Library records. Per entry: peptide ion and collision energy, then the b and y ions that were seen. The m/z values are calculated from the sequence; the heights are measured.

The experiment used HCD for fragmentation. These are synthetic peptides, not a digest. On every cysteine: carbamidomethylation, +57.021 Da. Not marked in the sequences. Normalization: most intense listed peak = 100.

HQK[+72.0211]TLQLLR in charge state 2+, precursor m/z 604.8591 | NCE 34
175.119[32%] = y1
266.125[37%] = b2
288.203[8%] = y2
340.690[1%] = b5^2
401.287[8%] = y3
466.241[7%] = b3
529.346[10%] = y4
536.330[4%] = y8^2
567.289[3%] = b4
642.430[13%] = y5
680.373[3%] = b5
743.477[42%] = y6
808.431[6%] = b6
921.515[5%] = b7
943.594[100%] = y7
1034.599[2%] = b8
1071.652[79%] = y8

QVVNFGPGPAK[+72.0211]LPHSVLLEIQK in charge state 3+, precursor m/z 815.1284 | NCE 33
147.113[23%] = y1
228.134[54%] = b2
275.171[18%] = y2
327.203[22%] = b3
388.255[20%] = y3
441.246[8%] = b4
517.298[16%] = y4
582.343[13%] = y10^2
630.382[12%] = y5
738.943[7%] = y12^2
743.466[10%] = y6
822.988[21%] = y14^2
842.535[6%] = y7
851.499[12%] = y15^2
900.025[57%] = y16^2
928.536[51%] = y17^2
929.567[25%] = y8
1002.070[8%] = y18^2
1059.091[5%] = y19^2
1066.625[13%] = y9
1163.678[100%] = y10
1276.762[21%] = y11
1476.878[8%] = y12
1644.968[7%] = y14

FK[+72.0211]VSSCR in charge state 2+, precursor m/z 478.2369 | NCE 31
175.119[15%] = y1
304.645[1%] = y5^2
348.192[100%] = b2
422.182[1%] = y3
447.260[13%] = b3
534.292[1%] = b4
621.324[1%] = b5

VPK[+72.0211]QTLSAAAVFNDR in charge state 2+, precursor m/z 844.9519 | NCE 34
175.119[100%] = y1
197.128[17%] = b2
397.245[39%] = b3
404.189[30%] = y3
525.303[15%] = b4
551.257[19%] = y4
626.351[5%] = b5
650.326[13%] = y5
721.363[17%] = y6
757.896[6%] = b14^2
792.400[31%] = y7
795.418[19%] = y14^2
863.437[32%] = y8
950.469[81%] = y9
1063.553[60%] = y10
1164.601[72%] = y11
1292.659[78%] = y12
1492.775[19%] = y13

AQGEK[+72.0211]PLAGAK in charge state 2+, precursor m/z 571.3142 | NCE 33
147.113[10%] = y1
200.103[36%] = b2
218.150[4%] = y2
257.124[7%] = b3
275.171[13%] = y3
278.676[1%] = y6^2
346.208[20%] = y4
378.734[6%] = y7^2
386.167[2%] = b4
443.256[1%] = y8^2
459.293[3%] = y5
471.766[1%] = y9^2
535.796[1%] = y10^2
556.345[91%] = y6
586.283[2%] = b5
683.336[1%] = b6
756.461[28%] = y7
796.420[5%] = b7
885.504[9%] = y8
942.525[100%] = y9

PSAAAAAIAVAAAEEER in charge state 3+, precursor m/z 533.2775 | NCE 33
175.119[27%] = y1
185.092[4%] = b2
256.129[6%] = b3
304.162[24%] = y2
327.166[9%] = b4
388.183[1%] = y7^2
398.203[12%] = b5
433.204[16%] = y3
469.241[30%] = b6
540.278[91%] = b7
562.247[26%] = y4
633.284[58%] = y5
653.362[38%] = b8
704.321[86%] = y6
724.399[38%] = b9
775.358[100%] = y7
823.467[3%] = b10
874.427[34%] = y8
894.504[2%] = b11
945.464[21%] = y9

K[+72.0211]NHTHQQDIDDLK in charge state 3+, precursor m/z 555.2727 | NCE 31
147.113[68%] = y1
188.116[1%] = y3^2
260.197[100%] = y2
302.171[1%] = y5^2
315.166[13%] = b2
345.670[6%] = b5^2
375.224[11%] = y3
409.699[21%] = b6^2
423.714[1%] = y7^2
452.225[10%] = b3
473.728[13%] = b7^2
487.743[1%] = y8^2
490.251[12%] = y4
531.242[63%] = b8^2
553.273[6%] = b4
587.784[7%] = b9^2
603.335[12%] = y5
606.796[4%] = y10^2
645.297[17%] = b10^2
675.326[8%] = y11^2
690.332[18%] = b5
702.811[45%] = b11^2
718.362[14%] = y6
732.347[9%] = y12^2
759.353[2%] = b12^2
818.390[8%] = b6
846.420[7%] = y7
946.449[2%] = b7
974.479[4%] = y8
1061.476[2%] = b8
1111.538[2%] = y9
1212.585[1%] = y10
1404.614[2%] = b11

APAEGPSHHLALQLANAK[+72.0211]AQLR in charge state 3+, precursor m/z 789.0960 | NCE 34
169.097[35%] = b2
175.119[29%] = y1
240.134[18%] = b3
288.203[8%] = y2
369.177[12%] = b4
416.262[10%] = y3
426.198[7%] = b5
442.704[18%] = b9^2
487.299[27%] = y4
499.246[38%] = b10^2
534.765[40%] = b11^2
591.307[25%] = b12^2
655.336[47%] = b13^2
687.415[30%] = y5
711.878[12%] = b14^2
747.342[5%] = b8
758.452[33%] = y6
804.418[4%] = b16^2
809.973[6%] = y14^2
872.495[76%] = y7
878.502[4%] = y15^2
884.401[6%] = b9
943.532[100%] = y8
970.545[5%] = y17^2
975.513[4%] = b19^2
997.485[14%] = b10
999.056[14%] = y18^2
1056.616[66%] = y9
1063.577[12%] = y19^2
1068.522[12%] = b11
1099.095[17%] = y20^2
1181.606[11%] = b12
1184.675[31%] = y10
1297.759[24%] = y11
1309.665[5%] = b13
1368.796[28%] = y12
1422.749[5%] = b14
1481.880[11%] = y13
1618.939[7%] = y14

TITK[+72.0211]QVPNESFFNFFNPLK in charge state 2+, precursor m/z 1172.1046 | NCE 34
147.113[7%] = y1
215.139[26%] = b2
260.197[3%] = y2
316.187[8%] = b3
357.250[39%] = y3
471.293[20%] = y4
516.303[13%] = b4
618.361[16%] = y5
644.361[18%] = b5
743.430[10%] = b6
765.429[15%] = y6
800.893[1%] = y13^2
879.472[18%] = y7
1026.541[13%] = y8
1173.609[8%] = y9
1260.641[15%] = y10
1389.684[5%] = y11
1503.727[7%] = y12
1600.779[100%] = y13
1699.848[12%] = y14
1827.906[3%] = y15

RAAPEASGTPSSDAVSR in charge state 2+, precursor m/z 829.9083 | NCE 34
175.119[47%] = y1
228.146[5%] = b2
262.151[15%] = y2
299.183[9%] = b3
432.257[100%] = y4
525.278[20%] = b5
818.400[16%] = y8
841.416[33%] = b9
1063.501[9%] = y11
1134.539[18%] = y12
1227.560[78%] = b13
1298.597[13%] = b14
1360.634[18%] = y14
1397.666[14%] = b15
1484.698[10%] = b16
1502.708[20%] = y16